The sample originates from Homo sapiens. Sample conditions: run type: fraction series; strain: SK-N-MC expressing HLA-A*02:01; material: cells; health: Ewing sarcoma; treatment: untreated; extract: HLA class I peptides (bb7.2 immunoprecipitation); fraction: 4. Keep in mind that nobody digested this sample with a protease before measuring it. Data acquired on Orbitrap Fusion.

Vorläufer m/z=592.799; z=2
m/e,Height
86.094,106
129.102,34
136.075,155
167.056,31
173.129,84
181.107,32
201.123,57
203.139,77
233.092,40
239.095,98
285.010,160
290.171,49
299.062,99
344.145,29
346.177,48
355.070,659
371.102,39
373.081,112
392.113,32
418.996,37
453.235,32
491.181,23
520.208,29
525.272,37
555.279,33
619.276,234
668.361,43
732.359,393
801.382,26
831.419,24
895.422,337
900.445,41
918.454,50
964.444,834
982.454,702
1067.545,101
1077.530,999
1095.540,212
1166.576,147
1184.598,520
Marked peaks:
| m/z | ion |
|---|---|
| 136.08 | imm Y |
| 173.13 | internal SI-CO |
| 201.12 | internal SI |
| 203.14 | y2 |
| 290.17 | y3 |
| 344.15 | internal DEV |
| 392.11 | internal M[Oxidation]DE |
| 453.24 | y4 |
| 491.18 | internal M[Oxidation]DEV |
| 520.21 | b4 |
| 555.28 | b5-CH4SO |
| 619.28 | b5 |
| 668.36 | b6-CH4SO |
| 732.36 | b6 |
| 831.42 | b7-CH4SO |
| 895.42 | b7 |
| 918.45 | b8-CH4SO |
| 964.44 | b8-H2O |
| 982.45 | b8 |
| 1067.55 | a9 |
| 1077.53 | b9-H2O |
| 1095.54 | b9 |
Leading candidate: KM[Oxidation]DEVLYSIA
Reliability: 0.99
Calculated monoisotopic mass: 1183.5795 Da
Bond coverage: 6 of 9
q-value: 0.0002
Species: Homo sapiens
Stretches of unproven order: K1-E4